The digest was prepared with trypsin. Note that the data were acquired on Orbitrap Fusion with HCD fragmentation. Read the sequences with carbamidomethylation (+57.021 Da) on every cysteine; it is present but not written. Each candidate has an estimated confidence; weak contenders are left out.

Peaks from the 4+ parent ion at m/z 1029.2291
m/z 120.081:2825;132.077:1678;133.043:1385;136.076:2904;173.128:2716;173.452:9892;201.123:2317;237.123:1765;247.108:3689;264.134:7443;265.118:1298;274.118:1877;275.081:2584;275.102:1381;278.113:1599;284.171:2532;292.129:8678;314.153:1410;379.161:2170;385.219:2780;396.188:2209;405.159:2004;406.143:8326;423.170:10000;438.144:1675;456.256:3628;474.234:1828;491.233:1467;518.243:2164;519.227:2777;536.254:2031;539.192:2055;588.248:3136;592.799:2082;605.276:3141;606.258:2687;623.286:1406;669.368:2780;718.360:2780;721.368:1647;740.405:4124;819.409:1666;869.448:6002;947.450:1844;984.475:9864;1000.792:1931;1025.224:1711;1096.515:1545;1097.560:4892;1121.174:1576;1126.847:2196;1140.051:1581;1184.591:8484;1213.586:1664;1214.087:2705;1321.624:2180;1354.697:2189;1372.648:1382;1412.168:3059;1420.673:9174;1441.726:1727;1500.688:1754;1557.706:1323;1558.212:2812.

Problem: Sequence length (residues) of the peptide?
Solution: The peptide has 36 residues.

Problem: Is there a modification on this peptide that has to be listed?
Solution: Modifications to report: none.

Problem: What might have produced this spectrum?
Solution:
* QYMLSITYNCPTSEFNDKEGFFSGLSLDEANVATHK (confident, 99%)

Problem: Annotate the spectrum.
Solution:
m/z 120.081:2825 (imm. F);132.077:1678 (?);133.043:1385 (imm. C(cam));136.076:2904 (imm. Y);173.128:2716 (int LS-CO);173.452:9892 (?);201.123:2317 (int LS);237.123:1765 (int TY-CO);247.108:3689 (int TY-H2O);264.134:7443 (a2+);265.118:1298 (int TY);274.118:1877 (b2-H2O+);275.081:2584 (int NC);275.102:1381 (b2-NH3+);278.113:1599 (int YN);284.171:2532 (y2+);292.129:8678 (b2+);314.153:1410 (?);379.161:2170 (int TYN);385.219:2780 (y3+);396.188:2209 (?);405.159:2004 (b3-H2O+);406.143:8326 (b3-NH3+);423.170:10000 (b3+);438.144:1675 (int YNC);456.256:3628 (y4+);474.234:1828 (?);491.233:1467 (?);518.243:2164 (b4-H2O+);519.227:2777 (b4-NH3+);536.254:2031 (b4+);539.192:2055 (int TYNC);588.248:3136 (?);592.799:2082 (y11++);605.276:3141 (b5-H2O+);606.258:2687 (b5-NH3+);623.286:1406 (b5+);669.368:2780 (y6+);718.360:2780 (b6-H2O+);721.368:1647 (y14++);740.405:4124 (y7+);819.409:1666 (b7-H2O+);869.448:6002 (y8+);947.450:1844 (y26+++);984.475:9864 (y9+);1000.792:1931 (y27+++);1025.224:1711 (?);1096.515:1545 (b9-H2O+);1097.560:4892 (y10+);1121.174:1576 (?);1126.847:2196 (y30+++);1140.051:1581 (y21++);1184.591:8484 (y11+);1213.586:1664 (y22++);1214.087:2705 (y22++ isotope);1321.624:2180 (y24++);1354.697:2189 (y13+);1372.648:1382 (?);1412.168:3059 (y26-NH3++);1420.673:9174 (y26++);1441.726:1727 (y14+);1500.688:1754 (y27++);1557.706:1323 (y28++);1558.212:2812 (y28++ isotope).

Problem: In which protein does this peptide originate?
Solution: Modulator of drug activity B (SMUL_1411, A0AA86E2E4, Sulfurospirillum multivorans), residues 120 to 155.

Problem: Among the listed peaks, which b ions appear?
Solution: b2, b3, b4 and b5.

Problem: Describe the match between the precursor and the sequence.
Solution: m/z (calc) = 1029.2266; error = +2.5 ppm.